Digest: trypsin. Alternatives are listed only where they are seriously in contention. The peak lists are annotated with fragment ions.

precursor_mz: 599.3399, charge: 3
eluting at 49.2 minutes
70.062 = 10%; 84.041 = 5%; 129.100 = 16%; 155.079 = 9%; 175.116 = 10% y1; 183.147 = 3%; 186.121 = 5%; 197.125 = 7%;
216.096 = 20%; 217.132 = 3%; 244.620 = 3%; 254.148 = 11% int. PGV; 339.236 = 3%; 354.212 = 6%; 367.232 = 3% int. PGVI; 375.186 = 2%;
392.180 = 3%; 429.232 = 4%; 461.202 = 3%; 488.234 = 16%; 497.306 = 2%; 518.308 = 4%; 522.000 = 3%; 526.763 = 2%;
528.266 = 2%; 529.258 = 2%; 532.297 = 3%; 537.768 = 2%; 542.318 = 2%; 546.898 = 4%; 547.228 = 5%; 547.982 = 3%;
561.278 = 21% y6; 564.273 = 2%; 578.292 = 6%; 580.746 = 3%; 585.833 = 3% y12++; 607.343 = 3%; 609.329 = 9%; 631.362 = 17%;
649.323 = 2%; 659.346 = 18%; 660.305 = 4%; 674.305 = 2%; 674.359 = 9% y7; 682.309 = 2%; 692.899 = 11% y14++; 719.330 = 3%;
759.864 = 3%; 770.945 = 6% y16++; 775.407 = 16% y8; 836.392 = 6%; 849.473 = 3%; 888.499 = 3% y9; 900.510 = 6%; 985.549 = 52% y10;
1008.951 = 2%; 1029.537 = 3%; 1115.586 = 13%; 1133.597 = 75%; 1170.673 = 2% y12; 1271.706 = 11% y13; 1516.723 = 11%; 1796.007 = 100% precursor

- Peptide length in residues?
  19 residues.

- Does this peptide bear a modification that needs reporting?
  No reportable modification.

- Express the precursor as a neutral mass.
  Applying (m/z − 1.00728) × 3 yields 1794.998 Da.

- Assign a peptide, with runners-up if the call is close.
  - SAPGVITGKPLTLGGSQGR, secure, 99%

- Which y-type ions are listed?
  y1, y6, y7, y8, y9, y10, y12, y13, y14 and y16.

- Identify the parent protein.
  Glutamate dehydrogenase (CPM_1207, A0A1N5V2F4), residues 168 to 186.

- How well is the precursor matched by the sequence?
  The error is +1.5 ppm, given a calculated m/z of 599.3390.

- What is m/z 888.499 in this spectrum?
  You are looking at y9 at m/z 888.499, which corresponds to the last 9 residues (LTLGGSQGR), charge 1+.